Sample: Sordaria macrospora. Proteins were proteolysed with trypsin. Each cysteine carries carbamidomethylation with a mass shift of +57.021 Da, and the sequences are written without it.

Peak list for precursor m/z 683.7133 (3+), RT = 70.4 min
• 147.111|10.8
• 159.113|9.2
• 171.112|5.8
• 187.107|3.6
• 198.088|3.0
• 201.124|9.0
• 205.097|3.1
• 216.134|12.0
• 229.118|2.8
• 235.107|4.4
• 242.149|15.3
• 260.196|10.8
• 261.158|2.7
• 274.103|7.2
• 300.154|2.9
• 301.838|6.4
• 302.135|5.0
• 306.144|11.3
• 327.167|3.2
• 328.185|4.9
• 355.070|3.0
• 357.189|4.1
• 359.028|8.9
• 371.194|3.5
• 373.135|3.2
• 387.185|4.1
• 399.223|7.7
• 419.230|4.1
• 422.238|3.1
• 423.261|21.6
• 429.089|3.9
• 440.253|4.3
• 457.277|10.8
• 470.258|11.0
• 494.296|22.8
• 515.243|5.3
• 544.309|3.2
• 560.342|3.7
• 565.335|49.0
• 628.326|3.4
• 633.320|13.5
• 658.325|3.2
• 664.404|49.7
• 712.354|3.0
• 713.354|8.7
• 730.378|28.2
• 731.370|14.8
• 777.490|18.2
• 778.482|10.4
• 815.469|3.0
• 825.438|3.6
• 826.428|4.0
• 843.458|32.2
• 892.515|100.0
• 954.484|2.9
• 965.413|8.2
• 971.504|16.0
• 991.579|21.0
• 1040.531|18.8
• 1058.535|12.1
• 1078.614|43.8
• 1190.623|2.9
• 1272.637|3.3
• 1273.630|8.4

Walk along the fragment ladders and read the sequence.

Converting the precursor at m/z 683.7133 (3+) to neutral mass gives 2048.118 Da.

The y ions, taken from the C-terminus, build up from water plus a proton (19.018):
y1 147.111: +128.093 = K
y2 260.196: +113.085 = L/I
y3 423.261: +163.065 = Y
y4 494.296: +71.035 = A
y5 565.335: +71.039 = A
y6 664.404: +99.069 = V
y7 777.490: +113.086 = L/I
y8 892.515: +115.025 = D
y9 991.579: +99.064 = V
y10 1078.614: +87.035 = S
Whole peptide (MH+) minus the last y ion: 970.51 = a gap, not read here

From the N-terminus, the b series, with one proton (1.007) as its origin:
b2 216.134: +215.127 = a mass that would fit K + S
b4 457.277: +241.143 = a mass that would fit L/I + Q
b5 544.309: +87.032 = S
b ion 730.378: +186.069 = a mass that would fit W, or A + D, or E + G
b ion 843.458: +113.080 = L/I
b ion 971.504: +128.046 = Q
b ion 1058.535: +87.031 = S
b ion 1272.637: +214.102 = a mass that would fit D + V

So far the sequence reads <gap 215.127><gap 241.143>S<gap 186.069>LQSVDLVAAYLK, with masses in place of the unread parts. Read L as L or I.

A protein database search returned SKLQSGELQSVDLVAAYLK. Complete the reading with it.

The gap of 215.127 is SK, calculated 215.127.
The gap of 241.143 is LQ, calculated 241.143.
The gap of 186.069 is GE, calculated 186.064.
Total: 2048.115 Da calculated, 2048.118 Da from the precursor.

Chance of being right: 99%
Labelled peaks: 147.111 y1, 159.113 int. SV-CO, 171.112 int. VA, 187.107 int. SV, 201.124 int. DL-CO, 216.134 b2, 229.118 int. DL, 235.107 int. AY, 242.149 int. LQ, 260.196 y2, 274.103 int. SGE, 300.154 int. GEL, 302.135 int. SVD, 306.144 int. AAY, 328.185 int. VDL, 371.194 int. ELQ, 387.185 int. SGEL, 399.223 int. DLVA, 419.230 int. AAYL, 422.238 b8(2+), 423.261 y3, 440.253 b4-NH3, 457.277 b4, 494.296 y4, 544.309 b5, 565.335 y5, 664.404 y6, 712.354 b7-H2O, 713.354 b7-NH3, 730.378 b7, 777.490 y7, 825.438 b8-H2O, 826.428 b8-NH3, 843.458 b8, 892.515 y8, 954.484 b9-NH3, 971.504 b9, 991.579 y9, 1040.531 b10-H2O, 1058.535 b10, 1078.614 y10, 1272.637 b12